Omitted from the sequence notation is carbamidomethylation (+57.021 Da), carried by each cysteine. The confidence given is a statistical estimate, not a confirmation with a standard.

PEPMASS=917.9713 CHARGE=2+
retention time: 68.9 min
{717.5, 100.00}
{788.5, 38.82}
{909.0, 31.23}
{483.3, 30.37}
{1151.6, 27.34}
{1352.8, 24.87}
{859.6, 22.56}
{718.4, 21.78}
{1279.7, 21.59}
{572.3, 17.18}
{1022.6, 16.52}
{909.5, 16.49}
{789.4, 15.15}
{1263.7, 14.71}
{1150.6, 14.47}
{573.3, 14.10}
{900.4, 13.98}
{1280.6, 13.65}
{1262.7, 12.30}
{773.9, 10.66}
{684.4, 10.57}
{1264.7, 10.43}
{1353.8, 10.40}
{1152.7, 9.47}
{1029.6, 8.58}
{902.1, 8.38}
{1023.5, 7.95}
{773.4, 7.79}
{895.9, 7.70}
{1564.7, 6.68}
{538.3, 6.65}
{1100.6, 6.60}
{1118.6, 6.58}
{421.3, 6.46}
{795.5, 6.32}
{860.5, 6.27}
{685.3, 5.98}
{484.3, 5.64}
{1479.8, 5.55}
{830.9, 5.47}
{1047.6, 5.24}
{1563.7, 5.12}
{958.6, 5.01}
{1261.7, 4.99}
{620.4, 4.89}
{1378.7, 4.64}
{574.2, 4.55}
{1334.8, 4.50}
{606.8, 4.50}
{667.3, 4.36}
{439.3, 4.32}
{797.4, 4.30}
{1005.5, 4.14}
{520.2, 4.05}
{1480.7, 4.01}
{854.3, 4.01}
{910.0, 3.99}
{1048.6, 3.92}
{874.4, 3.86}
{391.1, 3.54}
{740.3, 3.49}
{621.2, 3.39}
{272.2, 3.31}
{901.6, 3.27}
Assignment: ELLTVEQYAAPHPNPR
Confidence in the match: near certain
Calculated monoisotopic mass: 1833.9373 Da | Precursor error: -5.1 ppm | Intensity explained: 66% | Bond coverage: 11 of 15
Ion assignments: 717.5 y6, 788.5 y7, 909.0 parent-18^2, 483.3 y4, 1352.8 b12, 859.6 y8, 718.4 y6 isotope, 1279.7 y11, 1022.6 y9, 789.4 y7 isotope, 1150.6 y10, 1280.6 y11 isotope, 1353.8 b12 isotope, 1029.6 b9-18, 1023.5 y9 isotope, 538.3 b5-18, 1100.6 b10-18, 1118.6 b10, 795.5 b7-18, 860.5 y8 isotope, 484.3 y4 isotope, 1479.8 y13, 1047.6 b9, 1563.7 b14, 958.6 b8-18, 1261.7 y11-18, 620.4 y5, 1378.7 y12, 1334.8 b12-18, 667.3 b6-18, 439.3 b4-18, 1005.5 y9-17, 1480.7 y13 isotope, 1048.6 b9 isotope, 272.2 y2

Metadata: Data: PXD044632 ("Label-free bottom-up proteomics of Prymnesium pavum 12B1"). Sample origin: Prymnesium parvum. Recorded for this sample: strain: 12B1; material: lyophilized cell pellet; extract: tryptic peptides (urea/SDS lysate). Proteins were proteolysed with trypsin. Instrument = Orbitrap Fusion; fragmentation = CID. Low-resolution MS/MS; allow 0.5 m/z on fragment masses.